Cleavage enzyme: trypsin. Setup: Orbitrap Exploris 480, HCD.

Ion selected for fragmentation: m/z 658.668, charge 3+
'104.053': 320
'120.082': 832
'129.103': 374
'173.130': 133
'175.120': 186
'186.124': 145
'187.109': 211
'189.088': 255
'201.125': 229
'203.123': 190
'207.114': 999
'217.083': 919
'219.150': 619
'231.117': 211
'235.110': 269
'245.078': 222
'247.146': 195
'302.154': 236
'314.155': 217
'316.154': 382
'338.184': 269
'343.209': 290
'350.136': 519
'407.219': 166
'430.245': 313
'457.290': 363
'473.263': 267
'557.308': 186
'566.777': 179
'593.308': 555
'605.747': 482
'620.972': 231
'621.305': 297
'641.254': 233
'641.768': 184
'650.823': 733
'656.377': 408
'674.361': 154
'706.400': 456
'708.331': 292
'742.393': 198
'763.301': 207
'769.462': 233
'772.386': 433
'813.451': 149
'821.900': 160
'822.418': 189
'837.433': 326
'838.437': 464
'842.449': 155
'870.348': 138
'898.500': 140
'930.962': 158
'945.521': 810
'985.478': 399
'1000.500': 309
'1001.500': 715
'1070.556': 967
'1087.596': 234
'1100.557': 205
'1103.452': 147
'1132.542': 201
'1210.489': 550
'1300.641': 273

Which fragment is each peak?
104.053 → imm. M
120.082 → imm. F
173.130 → a2
175.120 → y1
201.125 → b2
314.155 → b3-H2O
338.184 → y2
407.219 → y6²⁺
566.777 → y9²⁺
620.972 → y16³⁺
621.305 → y16³⁺ isotope
650.823 → y11²⁺
674.361 → b6
708.331 → y12²⁺
742.393 → y5
772.386 → y13²⁺
842.449 → b8
930.962 → y16²⁺
985.478 → y8
1132.542 → y9
1300.641 → y11

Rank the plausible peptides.
LSMVKDPAFGDAFKEYR (prob. 99%)
Likely interfering peptide: SEVYMLYSPAR, 2+, precursor 658.32. Ions: b2 217.083, b3 316.154, y3 343.209, y4 430.245, y5 593.308, y7 837.433, y8 1000.500